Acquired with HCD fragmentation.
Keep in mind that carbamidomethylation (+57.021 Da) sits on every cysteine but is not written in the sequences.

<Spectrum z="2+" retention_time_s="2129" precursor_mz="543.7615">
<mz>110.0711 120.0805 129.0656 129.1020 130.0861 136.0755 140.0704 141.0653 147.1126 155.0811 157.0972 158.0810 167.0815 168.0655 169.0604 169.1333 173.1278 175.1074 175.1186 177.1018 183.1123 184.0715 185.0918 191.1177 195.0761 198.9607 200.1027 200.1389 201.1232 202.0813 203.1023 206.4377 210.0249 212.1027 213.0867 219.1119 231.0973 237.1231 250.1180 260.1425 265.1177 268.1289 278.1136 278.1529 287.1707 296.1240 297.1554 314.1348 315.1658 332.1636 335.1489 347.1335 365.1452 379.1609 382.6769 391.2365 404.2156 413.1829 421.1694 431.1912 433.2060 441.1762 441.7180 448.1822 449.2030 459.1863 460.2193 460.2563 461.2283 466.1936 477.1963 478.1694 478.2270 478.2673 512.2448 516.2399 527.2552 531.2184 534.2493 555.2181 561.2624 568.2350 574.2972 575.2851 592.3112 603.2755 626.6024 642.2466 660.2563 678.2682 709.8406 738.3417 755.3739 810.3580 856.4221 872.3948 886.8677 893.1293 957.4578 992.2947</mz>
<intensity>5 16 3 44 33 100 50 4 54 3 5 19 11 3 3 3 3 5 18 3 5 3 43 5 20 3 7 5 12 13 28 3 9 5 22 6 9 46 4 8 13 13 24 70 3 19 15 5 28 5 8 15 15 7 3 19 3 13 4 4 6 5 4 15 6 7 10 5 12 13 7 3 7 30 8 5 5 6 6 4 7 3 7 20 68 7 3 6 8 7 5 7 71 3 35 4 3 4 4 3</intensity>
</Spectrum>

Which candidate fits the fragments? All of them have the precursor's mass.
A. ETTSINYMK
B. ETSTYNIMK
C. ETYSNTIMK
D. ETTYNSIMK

Answer: D
Matched b and y ions per candidate: 6 for A, 6 for B, 6 for C and 8 for D.

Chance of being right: 0.99
Explained peaks: 147.1126 y1 | 278.1529 y2 | 391.2365 y3 | 478.2673 y4 | 592.3112 y5 | 755.3739 y6 | 856.4221 y7 | 231.0973 b2 | 129.1020 y1-H2O | 130.0861 y1-NH3 | 260.1425 y2-H2O | 460.2563 y4-H2O | 574.2972 y5-H2O | 575.2851 y5-NH3 | 738.3417 y6-NH3 | 213.0867 b2-H2O | 314.1348 b3-H2O | 477.1963 b4-H2O | 678.2682 b6-H2O | 203.1023 a2 | 173.1278 int SI-CO | 183.1123 int SI-H2O | 184.0715 int NS-H2O | 201.1232 int SI | 202.0813 int NS | 237.1231 int TY-CO | 250.1180 int YN-CO | 265.1177 int TY | 278.1136 int YN | 297.1554 int NSI-H2O | 315.1658 int NSI | 332.1636 int SIM | 347.1335 int YNS-H2O | 365.1452 int YNS | 379.1609 int TYN | 466.1936 int TYNS | 478.2270 int YNSI | 136.0755 immonium Y